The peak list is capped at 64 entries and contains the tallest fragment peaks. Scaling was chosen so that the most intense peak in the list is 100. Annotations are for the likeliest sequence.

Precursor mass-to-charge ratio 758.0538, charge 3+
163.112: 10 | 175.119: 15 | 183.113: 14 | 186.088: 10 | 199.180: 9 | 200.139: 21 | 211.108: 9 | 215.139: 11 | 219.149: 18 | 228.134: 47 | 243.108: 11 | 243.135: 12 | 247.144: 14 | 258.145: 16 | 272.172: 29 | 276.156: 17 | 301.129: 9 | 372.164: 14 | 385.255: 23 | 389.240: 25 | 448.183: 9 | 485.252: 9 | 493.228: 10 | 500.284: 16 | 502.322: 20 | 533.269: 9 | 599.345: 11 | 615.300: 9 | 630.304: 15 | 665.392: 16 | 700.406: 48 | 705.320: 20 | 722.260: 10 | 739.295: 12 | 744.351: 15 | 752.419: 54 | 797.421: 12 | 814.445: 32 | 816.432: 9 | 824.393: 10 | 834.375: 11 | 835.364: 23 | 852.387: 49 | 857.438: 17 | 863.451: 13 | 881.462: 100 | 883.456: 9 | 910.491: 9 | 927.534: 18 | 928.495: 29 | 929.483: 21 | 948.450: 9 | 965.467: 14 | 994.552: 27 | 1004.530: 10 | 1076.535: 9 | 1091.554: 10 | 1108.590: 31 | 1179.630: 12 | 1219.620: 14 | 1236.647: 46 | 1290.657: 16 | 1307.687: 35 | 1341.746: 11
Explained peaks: 881.462 y7 | 752.419 y6 | 852.387 b8 | 228.134 b2 | 1236.647 y11 | 1307.687 y12 | 1108.590 y9 | 994.552 y8 | 389.240 y3 | 835.364 b8-NH3 | 200.139 a2 | 502.322 y4 | 705.320 b7 | 276.156 y2 | 665.392 y5 | 258.145 y2-H2O | 1290.657 y12-NH3 | 965.467 b9 | 1219.620 y11-NH3 | 863.451 y7-H2O | 243.135 int(IE) | 1179.630 y10 | 834.375 b8-H2O | 215.139 int(IE-CO) | 243.108 int(GAN) | 493.228 int(IESY) | 1091.554 y9-NH3 | 824.393 a8 | 186.088 int(AN) | 211.108 b2-NH3 | 448.183 int(NFDA) | 948.450 b9-NH3 | 883.456 y17-NH3++
Likeliest peptide: INFDASGFIAGANIESYLLEK
Estimated probability: 0.99
PTMs: none | Theoretical neutral mass: 2271.1423 Da | Explained intensity: 60% | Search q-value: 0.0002

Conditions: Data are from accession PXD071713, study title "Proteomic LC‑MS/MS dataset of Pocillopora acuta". The sample was obtained from Pocillopora acuta. Conditions of this sample: material: whole larvae (pool of 10); time: stage 4 settler. Digestion: trypsin. Tandem mass spectra were obtained on Q Exactive HF by means of HCD fragmentation.